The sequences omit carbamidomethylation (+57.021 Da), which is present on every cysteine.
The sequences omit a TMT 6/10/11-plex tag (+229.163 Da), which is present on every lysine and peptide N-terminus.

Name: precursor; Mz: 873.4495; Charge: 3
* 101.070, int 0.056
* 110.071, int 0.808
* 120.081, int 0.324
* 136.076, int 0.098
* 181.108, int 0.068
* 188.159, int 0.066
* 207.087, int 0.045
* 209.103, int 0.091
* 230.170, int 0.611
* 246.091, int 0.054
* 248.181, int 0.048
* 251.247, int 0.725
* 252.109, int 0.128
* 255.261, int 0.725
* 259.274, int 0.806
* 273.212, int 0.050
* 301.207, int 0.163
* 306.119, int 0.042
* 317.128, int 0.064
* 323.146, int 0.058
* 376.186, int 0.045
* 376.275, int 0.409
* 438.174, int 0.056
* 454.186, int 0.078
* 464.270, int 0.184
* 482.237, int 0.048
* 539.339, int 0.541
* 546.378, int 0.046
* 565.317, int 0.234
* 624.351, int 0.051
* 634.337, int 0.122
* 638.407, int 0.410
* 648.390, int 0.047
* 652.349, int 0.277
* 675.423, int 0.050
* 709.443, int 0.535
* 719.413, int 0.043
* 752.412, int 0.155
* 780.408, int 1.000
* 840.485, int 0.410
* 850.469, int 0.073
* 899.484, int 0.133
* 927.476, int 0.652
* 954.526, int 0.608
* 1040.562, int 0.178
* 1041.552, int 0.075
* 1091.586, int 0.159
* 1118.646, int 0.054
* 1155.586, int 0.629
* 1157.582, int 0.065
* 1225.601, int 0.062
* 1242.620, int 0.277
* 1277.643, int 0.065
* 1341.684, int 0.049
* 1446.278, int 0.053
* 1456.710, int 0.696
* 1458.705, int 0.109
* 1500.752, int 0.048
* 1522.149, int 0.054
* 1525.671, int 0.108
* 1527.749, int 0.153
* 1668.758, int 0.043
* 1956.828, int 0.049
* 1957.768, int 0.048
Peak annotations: y1 376.28, y2 539.34, y3 638.41, y4 709.44, y5 840.49, y6 954.53, y7 1091.59, y9 1277.64, b1 301.21, b2 464.27, b3 565.32, b4 652.35, b5 780.41, b6 927.48, b7 1040.56, b8 1155.59, b9 1242.62, b10 1341.68, b11 1456.71, b12 1527.75, b4-H2O 634.34, b9-NH3 1225.60, a1 273.21, a4 624.35, a5 752.41, a6 899.48, int(AH-CO) 181.11, int(AH) 209.10, int(NM) 246.09, int(HN) 252.11, int(NMA) 317.13, int(AHN) 323.15, int(FLD) 376.19, int(DAHN) 438.17, int(AHNM) 454.19, immonium Q 101.07, immonium H 110.07, immonium F 120.08, immonium Y 136.08, whole tag 230.17
Candidate peptides:
1. AYTSQFLDSVDAHNMAVYK - 0.99
Modified residues: only the fixed ones; Molecular formula: C112[13C]8H182N26[15N]2O35S; Theoretical neutral mass: 2617.3252 Da; Mass error: +0.6 ppm; Organism: Mytilus galloprovincialis; Precursor neutral mass: 2617.327 Da

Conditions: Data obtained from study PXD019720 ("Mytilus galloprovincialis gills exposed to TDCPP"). Material from Mytilus galloprovincialis was analysed. The sample: run type: fraction series; material: gills; mixed conditions: control, solvent control (acetone) and TDCPP 10 µg/L at 7 and 28 days; extract: high pH reversed-phase peptide fraction; fraction: fraction 7. Digested with trypsin. For these measurements the instrument was LTQ Orbitrap Elite.